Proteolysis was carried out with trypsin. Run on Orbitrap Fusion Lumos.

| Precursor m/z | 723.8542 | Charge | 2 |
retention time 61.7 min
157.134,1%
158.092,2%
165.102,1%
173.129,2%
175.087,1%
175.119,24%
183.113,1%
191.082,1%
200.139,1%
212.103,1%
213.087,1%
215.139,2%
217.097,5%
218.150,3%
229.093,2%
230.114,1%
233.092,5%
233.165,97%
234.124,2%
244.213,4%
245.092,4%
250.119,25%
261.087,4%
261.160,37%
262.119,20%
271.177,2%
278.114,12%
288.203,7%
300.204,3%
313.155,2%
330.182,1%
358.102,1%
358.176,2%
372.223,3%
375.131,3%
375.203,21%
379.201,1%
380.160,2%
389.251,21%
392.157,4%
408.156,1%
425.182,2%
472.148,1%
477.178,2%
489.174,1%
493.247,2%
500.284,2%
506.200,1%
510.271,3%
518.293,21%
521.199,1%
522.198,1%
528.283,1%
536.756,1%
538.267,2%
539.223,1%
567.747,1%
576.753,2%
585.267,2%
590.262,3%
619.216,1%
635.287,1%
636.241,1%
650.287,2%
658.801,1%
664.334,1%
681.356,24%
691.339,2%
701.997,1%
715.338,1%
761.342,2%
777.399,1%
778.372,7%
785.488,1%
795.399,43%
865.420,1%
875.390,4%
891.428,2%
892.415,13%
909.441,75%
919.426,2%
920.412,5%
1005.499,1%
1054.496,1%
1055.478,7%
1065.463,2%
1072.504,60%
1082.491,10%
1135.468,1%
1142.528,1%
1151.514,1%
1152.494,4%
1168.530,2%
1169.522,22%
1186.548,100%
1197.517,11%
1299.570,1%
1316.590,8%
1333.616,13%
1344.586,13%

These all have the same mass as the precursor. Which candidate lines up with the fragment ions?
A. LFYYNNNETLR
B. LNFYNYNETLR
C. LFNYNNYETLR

Answer C: LFNYNNYETLR.

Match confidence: 0.99
Explained peaks: 1186.55 y9 | 233.17 a2 | 909.44 y7 | 1072.50 y8 | 795.40 y6 | 261.16 b2 | 250.12 int NY-CO | 681.36 y5 | 175.12 y1 | 1169.52 y9-NH3 | 518.29 y4 | 389.25 y3 | 375.20 b3 | 262.12 int FN | 892.42 y7-NH3 | 1333.62 y10 | 278.11 int NY | 1316.59 y10-NH3 | 1055.48 y8-NH3 | 288.20 y2 | 778.37 y6-NH3 | 392.16 int NYN | 510.27 a4 | 372.22 y3-NH3 | 891.43 y7-H2O | 425.18 int FNY | 538.27 b4 | 585.27 y9-NH3(2+) | 1168.53 y9-H2O | 271.18 y2-NH3 | 215.14 int TL | 229.09 int NN | 500.28 y4-H2O | 158.09 y1-NH3 | 358.18 b3-NH3 | 234.12 int FN-CO | 536.76 y8(2+) | 635.29 b5-NH3 | 1054.50 y8-H2O | 658.80 y10-NH3(2+) | 664.33 y5-NH3 | 506.20 int NYNN | 539.22 int FNYN | 521.20 int NNYE | 715.34 precursor-NH3(2+)